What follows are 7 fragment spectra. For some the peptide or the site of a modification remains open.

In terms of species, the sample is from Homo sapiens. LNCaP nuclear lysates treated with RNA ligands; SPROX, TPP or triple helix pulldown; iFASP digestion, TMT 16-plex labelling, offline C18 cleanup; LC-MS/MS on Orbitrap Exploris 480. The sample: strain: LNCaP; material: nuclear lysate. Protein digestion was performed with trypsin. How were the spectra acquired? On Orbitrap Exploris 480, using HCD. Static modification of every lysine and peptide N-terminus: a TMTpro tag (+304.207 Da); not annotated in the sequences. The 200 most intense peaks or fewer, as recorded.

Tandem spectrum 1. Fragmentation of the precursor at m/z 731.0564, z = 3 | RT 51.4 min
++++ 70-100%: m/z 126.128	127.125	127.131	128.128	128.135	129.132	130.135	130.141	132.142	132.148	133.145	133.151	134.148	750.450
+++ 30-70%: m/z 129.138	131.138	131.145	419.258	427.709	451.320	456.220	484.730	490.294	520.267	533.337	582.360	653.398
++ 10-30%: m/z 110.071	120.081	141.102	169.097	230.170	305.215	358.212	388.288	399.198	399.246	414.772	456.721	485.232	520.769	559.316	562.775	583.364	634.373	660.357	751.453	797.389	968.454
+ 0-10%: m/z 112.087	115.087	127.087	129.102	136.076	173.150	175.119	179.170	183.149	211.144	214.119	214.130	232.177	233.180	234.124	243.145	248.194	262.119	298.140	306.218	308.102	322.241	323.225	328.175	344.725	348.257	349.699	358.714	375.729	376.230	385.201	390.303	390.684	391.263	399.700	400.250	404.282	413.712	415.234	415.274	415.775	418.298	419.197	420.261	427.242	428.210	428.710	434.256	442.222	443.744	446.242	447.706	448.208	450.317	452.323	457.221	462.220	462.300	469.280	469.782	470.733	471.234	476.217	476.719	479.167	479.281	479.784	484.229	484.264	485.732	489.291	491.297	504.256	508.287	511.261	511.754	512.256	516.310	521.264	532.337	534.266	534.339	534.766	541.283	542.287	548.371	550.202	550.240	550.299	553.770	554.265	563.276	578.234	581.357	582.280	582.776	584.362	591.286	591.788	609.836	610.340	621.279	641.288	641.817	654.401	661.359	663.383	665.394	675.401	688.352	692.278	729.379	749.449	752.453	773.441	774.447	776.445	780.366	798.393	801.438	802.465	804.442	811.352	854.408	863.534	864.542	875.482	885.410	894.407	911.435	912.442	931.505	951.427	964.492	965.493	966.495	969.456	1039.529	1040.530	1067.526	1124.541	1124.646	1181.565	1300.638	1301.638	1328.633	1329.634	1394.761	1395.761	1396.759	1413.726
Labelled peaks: 112.087 is imm R-NH3, 120.081 is imm F, 126.128 is tag reporter, 127.125 is tag reporter, 127.131 is tag reporter, 128.128 is tag reporter, 128.135 is tag reporter, 129.132 is tag reporter, 129.138 is tag reporter, 130.135 is tag reporter, 130.141 is tag reporter, 131.138 is tag reporter, 131.145 is tag reporter, 132.142 is tag reporter, 132.148 is tag reporter, 133.145 is tag reporter, 133.151 is tag reporter, 134.148 is tag reporter, 141.102 is int PA-CO, 169.097 is int PA, 183.149 is int LP-CO, 211.144 is int LP, 214.119 is int GGV, 214.130 is int RG, 262.119 is int GGF, 305.215 is intact tag, 306.218 is intact tag 13C, 308.102 is int C[Trioxidation]R, 328.175 is int RGGG, 358.212 is int FLP, 375.729 is y4²⁺, 376.230 is y4²⁺ 13C, 390.684 is b4-NH3²⁺, 391.263 is a1, 399.198 is b4²⁺, 399.700 is b4²⁺ 13C, 415.234 is int GFLP, 419.197 is b5-NH3²⁺, 419.258 is b1, 420.261 is b1 13C, 427.709 is b5²⁺, 428.210 is b5²⁺ 13C, 428.710 is b5²⁺ 13C2, 447.706 is b6-NH3²⁺, 448.208 is b6-NH3²⁺ 13C, 451.320 is y1, 452.323 is y1 13C, 456.220 is b6²⁺, 456.721 is b6²⁺ 13C, 457.221 is b6²⁺ 13C2, 462.300 is a2, 476.217 is b7-NH3²⁺, 476.719 is b7-NH3²⁺ 13C, 484.730 is b7²⁺, 485.232 is b7²⁺ 13C, 485.732 is b7²⁺ 13C2, 490.294 is b2, 491.297 is b2 13C, 534.266 is b8²⁺, 534.766 is b8²⁺ 13C, 553.770 is b9-H2O²⁺, 554.265 is b9-NH3²⁺, 562.775 is b9²⁺, 563.276 is b9²⁺ 13C, 582.280 is b10-H2O²⁺, 582.360 is y2, 583.364 is y2 13C, 584.362 is y2 13C2, 591.286 is b10²⁺, 591.788 is b10²⁺ 13C, 641.288 is b3, 653.398 is y3, 654.401 is y3 13C, 750.450 is y4, 751.453 is y4 13C, 752.453 is y4 13C2, 780.366 is b4-NH3, 797.389 is b4, 798.393 is b4 13C, 854.408 is b5, 863.534 is y5, 864.542 is y5 13C, 894.407 is b6-NH3, 911.435 is b6, 912.442 is b6 13C, 951.427 is b7-NH3, 968.454 is b7, 969.456 is b7 13C, 1039.529 is a8, 1040.530 is a8 13C, 1067.526 is b8, 1124.541 is b9, 1124.646 is y8, 1181.565 is b10, 1300.638 is a11, 1301.638 is a11 13C, 1328.633 is b11, 1329.634 is b11 13C
Potential peptides:
1. NAC[Trioxidation]RGGGVGGFLPAMK [fairly high]
Modified residues: trioxidation on C3; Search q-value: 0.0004; Protein match: RNA-splicing ligase RtcB homolog (RTCB, Q9Y3I0); Measured neutral mass: 2190.147 Da

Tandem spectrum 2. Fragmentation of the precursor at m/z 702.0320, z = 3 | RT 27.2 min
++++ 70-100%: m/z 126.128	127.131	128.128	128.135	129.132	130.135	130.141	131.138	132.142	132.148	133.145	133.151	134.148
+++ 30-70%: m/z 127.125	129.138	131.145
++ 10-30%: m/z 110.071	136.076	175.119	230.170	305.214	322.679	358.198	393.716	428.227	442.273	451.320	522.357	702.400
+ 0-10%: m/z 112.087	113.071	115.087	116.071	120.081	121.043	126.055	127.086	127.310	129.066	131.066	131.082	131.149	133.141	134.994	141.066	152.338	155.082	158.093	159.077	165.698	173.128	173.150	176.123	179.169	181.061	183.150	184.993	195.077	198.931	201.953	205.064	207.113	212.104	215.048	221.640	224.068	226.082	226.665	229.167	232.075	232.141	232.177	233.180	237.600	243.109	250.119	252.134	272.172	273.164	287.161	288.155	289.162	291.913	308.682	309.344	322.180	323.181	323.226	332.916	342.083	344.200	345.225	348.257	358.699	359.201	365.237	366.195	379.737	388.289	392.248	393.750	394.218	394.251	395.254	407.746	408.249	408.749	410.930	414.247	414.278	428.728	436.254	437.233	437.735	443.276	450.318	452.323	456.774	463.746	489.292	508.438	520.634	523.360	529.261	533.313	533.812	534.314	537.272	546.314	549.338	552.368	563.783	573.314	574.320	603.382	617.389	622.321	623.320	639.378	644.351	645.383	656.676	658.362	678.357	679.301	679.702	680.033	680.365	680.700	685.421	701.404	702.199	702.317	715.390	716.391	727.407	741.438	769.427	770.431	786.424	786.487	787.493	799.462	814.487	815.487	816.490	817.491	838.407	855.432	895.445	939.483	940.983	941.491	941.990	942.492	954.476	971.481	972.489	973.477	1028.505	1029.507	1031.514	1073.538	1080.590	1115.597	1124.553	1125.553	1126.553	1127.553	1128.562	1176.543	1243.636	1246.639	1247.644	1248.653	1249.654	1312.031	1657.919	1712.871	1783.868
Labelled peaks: 110.071 is imm H, 126.128 is tag reporter, 127.125 is tag reporter, 127.131 is tag reporter, 128.128 is tag reporter, 128.135 is tag reporter, 129.132 is tag reporter, 129.138 is tag reporter, 130.135 is tag reporter, 130.141 is tag reporter, 131.082 is int AS-CO, 131.138 is tag reporter, 131.145 is tag reporter, 131.149 is tag reporter, 132.142 is tag reporter, 132.148 is tag reporter, 133.141 is tag reporter, 133.145 is tag reporter, 133.151 is tag reporter, 134.148 is tag reporter, 136.076 is imm Y, 141.066 is int AS-H2O, 159.077 is int AS, 221.640 is b1²⁺, 232.075 is int CQ, 243.109 is int QN, 287.161 is b2²⁺, 305.214 is intact tag, 322.679 is b3²⁺, 323.181 is b3²⁺ 13C, 358.198 is b4²⁺, 358.699 is b4²⁺ 13C, 359.201 is b4²⁺ 13C2, 393.716 is b5²⁺, 394.218 is b5²⁺ 13C, 414.278 is a1, 428.227 is b6-H2O²⁺, 428.728 is b6-H2O²⁺ 13C, 437.233 is b6²⁺, 437.735 is b6²⁺ 13C, 442.273 is b1, 443.276 is b1 13C, 451.320 is y1, 452.323 is y1 13C, 463.746 is b7-H2O²⁺, 522.357 is y2, 523.360 is y2 13C, 537.272 is b8²⁺, 573.314 is b2, 574.320 is b2 13C, 644.351 is b3, 685.421 is y3, 715.390 is b4, 716.391 is b4 13C, 786.424 is b5, 799.462 is y4, 1073.538 is b8, 1176.543 is b9
Potential peptides:
1. HMAAASAECQNYAK via the M+1 peak [fairly high]
Modified residues: only the fixed ones; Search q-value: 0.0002; Protein match: Ribosome-binding protein 1 (RRBP1, Q9P2E9); Measured neutral mass: 2103.074 Da (M+1 peak)

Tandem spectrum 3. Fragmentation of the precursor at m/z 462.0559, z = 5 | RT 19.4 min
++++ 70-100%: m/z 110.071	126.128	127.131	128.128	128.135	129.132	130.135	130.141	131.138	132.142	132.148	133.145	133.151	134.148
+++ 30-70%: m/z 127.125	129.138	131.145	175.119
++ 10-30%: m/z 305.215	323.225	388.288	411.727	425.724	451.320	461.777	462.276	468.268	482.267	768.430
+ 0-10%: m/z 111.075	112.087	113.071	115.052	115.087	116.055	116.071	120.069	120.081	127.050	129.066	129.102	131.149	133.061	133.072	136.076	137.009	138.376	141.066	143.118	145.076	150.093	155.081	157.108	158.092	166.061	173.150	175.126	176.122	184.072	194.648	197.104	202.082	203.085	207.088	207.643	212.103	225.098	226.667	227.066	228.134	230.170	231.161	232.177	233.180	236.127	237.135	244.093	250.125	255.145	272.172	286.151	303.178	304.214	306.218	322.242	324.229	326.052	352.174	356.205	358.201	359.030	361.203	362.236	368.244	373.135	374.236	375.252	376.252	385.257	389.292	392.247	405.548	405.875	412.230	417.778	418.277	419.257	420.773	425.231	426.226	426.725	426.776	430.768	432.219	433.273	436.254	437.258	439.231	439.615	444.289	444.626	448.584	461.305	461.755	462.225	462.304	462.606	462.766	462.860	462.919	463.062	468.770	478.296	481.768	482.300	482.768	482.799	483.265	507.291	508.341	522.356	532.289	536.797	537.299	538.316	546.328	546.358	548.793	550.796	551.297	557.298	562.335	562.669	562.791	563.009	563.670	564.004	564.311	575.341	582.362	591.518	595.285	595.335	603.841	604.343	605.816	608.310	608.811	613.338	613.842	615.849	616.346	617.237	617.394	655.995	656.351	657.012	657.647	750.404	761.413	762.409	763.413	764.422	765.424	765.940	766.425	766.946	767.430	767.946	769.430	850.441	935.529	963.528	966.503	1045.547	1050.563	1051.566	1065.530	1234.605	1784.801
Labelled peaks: 110.071 is imm H, 111.075 is imm H 13C, 112.087 is imm R-NH3, 126.128 is tag reporter, 127.125 is tag reporter, 127.131 is tag reporter, 128.128 is tag reporter, 128.135 is tag reporter, 129.132 is tag reporter, 129.138 is tag reporter, 130.135 is tag reporter, 130.141 is tag reporter, 131.138 is tag reporter, 131.145 is tag reporter, 131.149 is tag reporter, 132.142 is tag reporter, 132.148 is tag reporter, 133.145 is tag reporter, 133.151 is tag reporter, 134.148 is tag reporter, 157.108 is y1-H2O, 158.092 is y1-NH3, 175.119 is y1, 176.122 is y1 13C, 231.161 is b1²⁺, 304.214 is y2²⁺, 305.215 is intact tag, 306.218 is intact tag 13C, 361.203 is b3²⁺, 368.244 is y3²⁺, 373.135 is int N[Deamidated]QE, 405.875 is b7³⁺, 417.778 is y4²⁺, 418.277 is y4²⁺ 13C, 425.724 is b4²⁺, 426.226 is b4²⁺ 13C, 426.725 is b4²⁺ 13C2, 448.584 is y8³⁺, 482.267 is b5²⁺, 482.300 is y5²⁺, 482.768 is b5²⁺ 13C, 482.799 is y5²⁺ 13C, 483.265 is b5²⁺ 13C2, 546.328 is y6²⁺, 550.796 is b6²⁺, 551.297 is b6²⁺ 13C, 603.841 is y7²⁺, 604.343 is y7²⁺ 13C, 608.310 is b7²⁺, 608.811 is b7²⁺ 13C, 850.441 is b4, 935.529 is a5, 963.528 is b5
Potential peptides:
1. RMEELHN[Deamidated]QEVQKR [fairly high]
Modified residues: deamidation on N7; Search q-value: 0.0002; Protein match: Non-POU domain-containing octamer-binding protein (NONO, Q15233); Measured neutral mass: 2305.243 Da

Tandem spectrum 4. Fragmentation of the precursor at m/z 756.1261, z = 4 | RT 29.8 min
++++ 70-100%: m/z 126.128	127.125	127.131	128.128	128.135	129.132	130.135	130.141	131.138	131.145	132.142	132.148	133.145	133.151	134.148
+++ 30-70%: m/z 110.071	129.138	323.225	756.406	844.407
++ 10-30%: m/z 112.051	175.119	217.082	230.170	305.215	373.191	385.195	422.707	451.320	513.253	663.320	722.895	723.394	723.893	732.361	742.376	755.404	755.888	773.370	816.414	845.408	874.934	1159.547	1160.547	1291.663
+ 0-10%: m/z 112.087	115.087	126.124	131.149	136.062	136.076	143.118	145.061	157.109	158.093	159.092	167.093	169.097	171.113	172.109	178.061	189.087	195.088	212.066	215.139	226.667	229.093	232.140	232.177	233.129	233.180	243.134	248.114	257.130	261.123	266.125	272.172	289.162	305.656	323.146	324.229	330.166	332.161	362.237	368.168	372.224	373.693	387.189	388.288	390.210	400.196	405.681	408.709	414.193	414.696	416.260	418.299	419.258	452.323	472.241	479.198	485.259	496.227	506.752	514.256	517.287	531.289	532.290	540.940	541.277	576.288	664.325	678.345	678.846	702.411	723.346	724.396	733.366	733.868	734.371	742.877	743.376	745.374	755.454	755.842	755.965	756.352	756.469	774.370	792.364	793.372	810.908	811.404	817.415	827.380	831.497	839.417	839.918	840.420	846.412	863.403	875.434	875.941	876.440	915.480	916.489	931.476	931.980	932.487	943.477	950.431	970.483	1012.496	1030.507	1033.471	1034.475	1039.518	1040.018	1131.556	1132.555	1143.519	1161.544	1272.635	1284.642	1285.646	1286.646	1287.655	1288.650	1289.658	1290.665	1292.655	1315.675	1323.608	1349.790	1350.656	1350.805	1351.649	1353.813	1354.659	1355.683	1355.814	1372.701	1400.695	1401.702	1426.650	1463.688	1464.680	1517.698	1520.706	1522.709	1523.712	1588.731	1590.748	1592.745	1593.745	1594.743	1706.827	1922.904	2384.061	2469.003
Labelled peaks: 110.071 is imm H, 112.087 is imm R-NH3, 126.124 is tag reporter, 126.128 is tag reporter, 127.125 is tag reporter, 127.131 is tag reporter, 128.128 is tag reporter, 128.135 is tag reporter, 129.132 is tag reporter, 129.138 is tag reporter, 130.135 is tag reporter, 130.141 is tag reporter, 131.138 is tag reporter, 131.145 is tag reporter, 131.149 is tag reporter, 132.142 is tag reporter, 132.148 is tag reporter, 133.145 is tag reporter, 133.151 is tag reporter, 134.148 is tag reporter, 136.076 is imm Y, 157.109 is y1-H2O, 158.093 is y1-NH3, 159.092 is imm W, 175.119 is y1, 232.140 is y2, 305.215 is intact tag, 332.161 is y6²⁺, 390.210 is y4, 419.258 is b1, 576.288 is y5, 663.320 is y6, 664.325 is y6 13C, 792.364 is y7, 793.372 is y7 13C, 863.403 is y8, 950.431 is y9, 1033.471 is y10-H2O, 1034.475 is y10-H2O 13C, 1426.650 is y14-H2O
Potential peptides:
1. NNRQPYAVSELAGHQTSAESWGTGR via the M+1 peak [medium]
2. NN[Deamidated]RQPYAVSELAGHQTSAESWGTGR [very low]
A deamidated peptide is hard to tell from a heavier isotope of the unmodified one.
Measured neutral mass: 3020.475 Da (M+1 peak)

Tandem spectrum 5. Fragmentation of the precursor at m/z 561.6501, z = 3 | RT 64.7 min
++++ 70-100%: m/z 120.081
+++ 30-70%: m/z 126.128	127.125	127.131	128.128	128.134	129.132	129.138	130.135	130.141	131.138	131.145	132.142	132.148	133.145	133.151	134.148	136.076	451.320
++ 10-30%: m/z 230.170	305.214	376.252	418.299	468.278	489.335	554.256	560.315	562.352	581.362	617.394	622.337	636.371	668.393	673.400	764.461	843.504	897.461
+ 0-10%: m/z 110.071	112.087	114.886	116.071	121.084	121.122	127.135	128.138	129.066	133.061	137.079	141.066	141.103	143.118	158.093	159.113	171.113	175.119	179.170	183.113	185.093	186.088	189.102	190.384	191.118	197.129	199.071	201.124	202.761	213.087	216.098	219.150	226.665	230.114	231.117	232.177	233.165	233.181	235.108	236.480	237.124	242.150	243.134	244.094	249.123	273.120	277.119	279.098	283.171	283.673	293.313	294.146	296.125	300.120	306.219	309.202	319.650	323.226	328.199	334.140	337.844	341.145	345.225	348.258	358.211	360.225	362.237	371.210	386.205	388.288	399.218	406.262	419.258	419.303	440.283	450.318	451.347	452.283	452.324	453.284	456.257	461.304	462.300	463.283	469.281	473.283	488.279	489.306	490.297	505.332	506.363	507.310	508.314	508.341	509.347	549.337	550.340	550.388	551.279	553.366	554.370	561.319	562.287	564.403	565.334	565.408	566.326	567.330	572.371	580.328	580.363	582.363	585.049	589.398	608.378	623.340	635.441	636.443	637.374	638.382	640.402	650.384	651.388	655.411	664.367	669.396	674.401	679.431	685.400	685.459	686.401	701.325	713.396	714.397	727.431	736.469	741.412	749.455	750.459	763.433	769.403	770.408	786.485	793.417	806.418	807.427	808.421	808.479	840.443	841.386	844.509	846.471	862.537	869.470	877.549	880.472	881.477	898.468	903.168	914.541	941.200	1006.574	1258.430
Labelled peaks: 112.087 is imm R-NH3, 120.081 is imm F, 121.084 is imm F 13C, 126.128 is tag reporter, 127.125 is tag reporter, 127.131 is tag reporter, 127.135 is tag reporter, 128.128 is tag reporter, 128.134 is tag reporter, 128.138 is tag reporter, 129.132 is tag reporter, 129.138 is tag reporter, 130.135 is tag reporter, 130.141 is tag reporter, 131.138 is tag reporter, 131.145 is tag reporter, 132.142 is tag reporter, 132.148 is tag reporter, 133.145 is tag reporter, 133.151 is tag reporter, 134.148 is tag reporter, 158.093 is y1-NH3, 175.119 is y1, 242.150 is int AGI, 273.120 is int SQG, 305.214 is intact tag, 306.219 is intact tag 13C, 328.199 is y3-NH3, 334.140 is int N[Deamidated]FA, 345.225 is y3, 386.205 is int LSQG, 406.262 is b1, 456.257 is y4-NH3, 473.283 is y4, 507.310 is b2, 508.314 is b2 13C, 622.337 is b3, 623.340 is b3 13C, 673.400 is y6, 674.401 is y6 13C, 741.412 is a4, 769.403 is b4, 770.408 is b4 13C, 786.485 is y7, 840.443 is b5, 843.504 is y8, 844.509 is y8 13C, 869.470 is a6, 897.461 is b6, 898.468 is b6 13C, 914.541 is y9
Potential peptides:
1. TTN[Deamidated]FAGILSQGLR [high]
Modified residues: deamidation on N3; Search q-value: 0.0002; Protein match: Poly [ADP-ribose] polymerase 1 (PARP1, P09874); Measured neutral mass: 1681.928 Da

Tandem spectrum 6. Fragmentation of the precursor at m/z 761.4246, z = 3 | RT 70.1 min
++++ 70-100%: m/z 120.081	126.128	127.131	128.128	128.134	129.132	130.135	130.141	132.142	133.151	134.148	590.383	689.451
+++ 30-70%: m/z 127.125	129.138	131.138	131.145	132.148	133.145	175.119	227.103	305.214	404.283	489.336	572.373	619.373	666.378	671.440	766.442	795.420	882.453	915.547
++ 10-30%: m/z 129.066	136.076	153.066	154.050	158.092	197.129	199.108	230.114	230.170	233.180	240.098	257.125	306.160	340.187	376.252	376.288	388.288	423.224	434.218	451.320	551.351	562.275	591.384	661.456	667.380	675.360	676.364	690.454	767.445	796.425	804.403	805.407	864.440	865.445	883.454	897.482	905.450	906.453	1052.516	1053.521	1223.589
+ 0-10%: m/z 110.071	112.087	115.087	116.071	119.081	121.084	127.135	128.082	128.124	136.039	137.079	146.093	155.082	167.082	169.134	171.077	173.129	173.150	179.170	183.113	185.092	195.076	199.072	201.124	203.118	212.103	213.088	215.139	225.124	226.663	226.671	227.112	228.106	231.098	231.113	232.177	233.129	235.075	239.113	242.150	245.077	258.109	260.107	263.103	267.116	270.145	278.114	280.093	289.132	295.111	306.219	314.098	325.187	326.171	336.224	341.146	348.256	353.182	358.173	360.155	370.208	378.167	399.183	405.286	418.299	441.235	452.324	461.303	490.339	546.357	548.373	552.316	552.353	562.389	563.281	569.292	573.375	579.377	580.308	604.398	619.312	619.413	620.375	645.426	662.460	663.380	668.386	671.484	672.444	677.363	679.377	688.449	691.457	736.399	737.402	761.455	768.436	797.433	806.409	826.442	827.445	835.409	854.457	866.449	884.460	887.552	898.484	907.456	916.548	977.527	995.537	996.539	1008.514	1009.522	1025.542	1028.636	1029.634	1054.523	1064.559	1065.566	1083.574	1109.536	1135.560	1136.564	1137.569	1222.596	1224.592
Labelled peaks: 120.081 is imm F, 121.084 is imm F 13C, 126.128 is tag reporter, 127.125 is tag reporter, 127.131 is tag reporter, 127.135 is tag reporter, 128.124 is tag reporter, 128.128 is tag reporter, 128.134 is tag reporter, 129.132 is tag reporter, 129.138 is tag reporter, 130.135 is tag reporter, 130.141 is tag reporter, 131.138 is tag reporter, 131.145 is tag reporter, 132.142 is tag reporter, 132.148 is tag reporter, 133.145 is tag reporter, 133.151 is tag reporter, 134.148 is tag reporter, 305.214 is intact tag, 306.219 is intact tag 13C, 326.171 is int VPE, 340.187 is int PEL, 348.256 is a1, 358.173 is int TQQ, 376.252 is b1, 441.235 is int PELT, 451.320 is y1, 452.324 is y1 13C, 489.336 is b2, 490.339 is b2 13C, 562.389 is a3, 569.292 is int PELTQ, 572.373 is b3-H2O, 573.375 is b3-H2O 13C, 590.383 is b3, 591.384 is b3 13C, 619.312 is y8-NH3²⁺, 619.373 is y3, 620.375 is y3 13C, 661.456 is a4, 662.460 is a4 13C, 671.440 is b4-H2O, 672.444 is b4-H2O 13C, 675.360 is y9-H2O²⁺, 689.451 is b4, 690.454 is b4 13C, 691.457 is b4 13C2, 766.442 is y4, 767.445 is y4 13C, 887.552 is a6, 897.482 is y5, 898.484 is y5 13C, 915.547 is b6, 916.548 is b6 13C, 1008.514 is y6-NH3, 1009.522 is y6-NH3 13C, 1025.542 is y6, 1028.636 is b7, 1029.634 is b7 13C, 1136.564 is y7-NH3, 1137.569 is y7-NH3 13C
Potential peptides:
1. ALTVPELTQQMFD[Dehydrated]AK [fairly high]
Modified residues: dehydration on D13; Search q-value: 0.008; Measured neutral mass: 2281.252 Da

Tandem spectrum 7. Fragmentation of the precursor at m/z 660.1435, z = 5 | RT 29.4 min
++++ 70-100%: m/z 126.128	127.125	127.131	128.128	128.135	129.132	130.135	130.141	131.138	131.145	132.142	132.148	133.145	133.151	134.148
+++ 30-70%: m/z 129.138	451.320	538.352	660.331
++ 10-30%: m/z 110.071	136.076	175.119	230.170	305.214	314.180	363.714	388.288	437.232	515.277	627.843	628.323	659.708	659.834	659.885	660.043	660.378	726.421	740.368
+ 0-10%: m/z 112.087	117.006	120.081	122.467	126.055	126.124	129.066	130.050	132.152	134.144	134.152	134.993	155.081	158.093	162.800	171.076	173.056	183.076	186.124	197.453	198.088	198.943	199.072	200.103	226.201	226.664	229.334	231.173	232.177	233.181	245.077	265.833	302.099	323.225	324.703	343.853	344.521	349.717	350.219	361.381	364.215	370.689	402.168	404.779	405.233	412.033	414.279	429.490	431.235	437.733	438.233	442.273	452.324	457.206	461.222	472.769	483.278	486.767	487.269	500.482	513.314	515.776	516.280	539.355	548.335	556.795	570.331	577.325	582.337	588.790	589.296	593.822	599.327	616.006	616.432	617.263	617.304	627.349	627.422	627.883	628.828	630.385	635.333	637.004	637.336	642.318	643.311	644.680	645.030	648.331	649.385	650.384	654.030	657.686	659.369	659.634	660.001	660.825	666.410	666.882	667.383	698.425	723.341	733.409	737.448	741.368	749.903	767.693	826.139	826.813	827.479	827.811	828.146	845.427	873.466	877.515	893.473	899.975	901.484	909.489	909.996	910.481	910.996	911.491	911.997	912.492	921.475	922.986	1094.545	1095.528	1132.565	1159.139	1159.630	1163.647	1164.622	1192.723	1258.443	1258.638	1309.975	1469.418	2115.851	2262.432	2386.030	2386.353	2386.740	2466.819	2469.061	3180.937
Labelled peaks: 110.071 is imm H, 126.124 is tag reporter, 126.128 is tag reporter, 127.125 is tag reporter, 127.131 is tag reporter, 128.128 is tag reporter, 128.135 is tag reporter, 129.132 is tag reporter, 129.138 is tag reporter, 130.135 is tag reporter, 130.141 is tag reporter, 131.138 is tag reporter, 131.145 is tag reporter, 132.142 is tag reporter, 132.148 is tag reporter, 132.152 is tag reporter, 133.145 is tag reporter, 133.151 is tag reporter, 134.144 is tag reporter, 134.148 is tag reporter, 134.152 is tag reporter, 136.076 is imm Y, 302.099 is int GDE, 305.214 is intact tag, 314.180 is b3²⁺, 324.703 is y3-H2O²⁺, 363.714 is b4²⁺, 364.215 is b4²⁺ 13C, 414.279 is a1, 437.232 is b5²⁺, 437.733 is b5²⁺ 13C, 438.233 is b5²⁺ 13C2, 442.273 is b1, 451.320 is y1, 452.324 is y1 13C, 486.767 is b6²⁺, 487.269 is b6²⁺ 13C, 515.277 is b7²⁺, 515.776 is b7²⁺ 13C, 516.280 is b7²⁺ 13C2, 538.352 is y2, 539.355 is y2 13C, 570.331 is b2, 627.349 is b3, 649.385 is y3-NH3, 650.384 is y3-NH3 13C, 666.410 is y3, 698.425 is a4, 726.421 is b4, 737.448 is y4
Potential peptides:
1. HQGVM[Oxidation]VGMGQKDCYVGDEAQSK via the M+1 peak [fairly high]
Modified residues: oxidation on M5; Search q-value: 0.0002; Protein match: Beta-actin-like protein 2 (ACTBL2, Q562R1); Measured neutral mass: 3295.681 Da (M+1 peak)